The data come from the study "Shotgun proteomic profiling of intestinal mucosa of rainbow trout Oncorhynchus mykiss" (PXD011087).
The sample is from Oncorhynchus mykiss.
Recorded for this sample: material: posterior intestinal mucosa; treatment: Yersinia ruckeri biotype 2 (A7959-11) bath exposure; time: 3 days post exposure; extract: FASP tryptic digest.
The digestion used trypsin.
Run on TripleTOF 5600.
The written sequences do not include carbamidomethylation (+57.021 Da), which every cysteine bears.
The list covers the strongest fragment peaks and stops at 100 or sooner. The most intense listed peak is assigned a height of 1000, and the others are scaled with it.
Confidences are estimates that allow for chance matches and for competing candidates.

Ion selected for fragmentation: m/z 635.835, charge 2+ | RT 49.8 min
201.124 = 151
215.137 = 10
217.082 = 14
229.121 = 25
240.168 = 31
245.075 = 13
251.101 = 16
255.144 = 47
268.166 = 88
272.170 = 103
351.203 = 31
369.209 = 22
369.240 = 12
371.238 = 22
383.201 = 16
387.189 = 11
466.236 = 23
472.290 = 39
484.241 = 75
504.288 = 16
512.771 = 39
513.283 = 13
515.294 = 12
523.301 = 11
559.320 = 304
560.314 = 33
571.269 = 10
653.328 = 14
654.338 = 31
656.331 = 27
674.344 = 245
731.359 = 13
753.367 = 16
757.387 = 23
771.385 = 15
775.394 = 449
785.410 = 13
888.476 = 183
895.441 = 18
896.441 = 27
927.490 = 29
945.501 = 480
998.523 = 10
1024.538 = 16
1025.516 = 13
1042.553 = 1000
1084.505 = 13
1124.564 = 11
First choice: DIPGLTDSTVPR
Estimated probability: 99%
Molecular formula: C54H91N15O20 | Calculated monoisotopic mass: 1269.6565 Da | Backbone bonds with an ion: 9 of 11 | Precursor neutral mass: 1269.655 Da | Residues the ladder does not order: D1-I2, P11-R12
Interpreted peaks: 201.124: a2, 215.137: int(LT), 217.082: int(TD), 229.121: b2, 255.144: y2-NH3, 268.166: int(IPG), 272.170: y2, 371.238: y3, 387.189: int(GLTD), 472.290: y4, 484.241: int(PGLTD), 512.771: y10-H2O²⁺, 559.320: y5, 571.269: int(PGLTDS), 656.331: y6-H2O, 674.344: y6, 757.387: y7-H2O, 775.394: y7, 888.476: y8, 927.490: y9-H2O, 945.501: y9, 1024.538: y10-H2O, 1025.516: y10-NH3, 1042.553: y10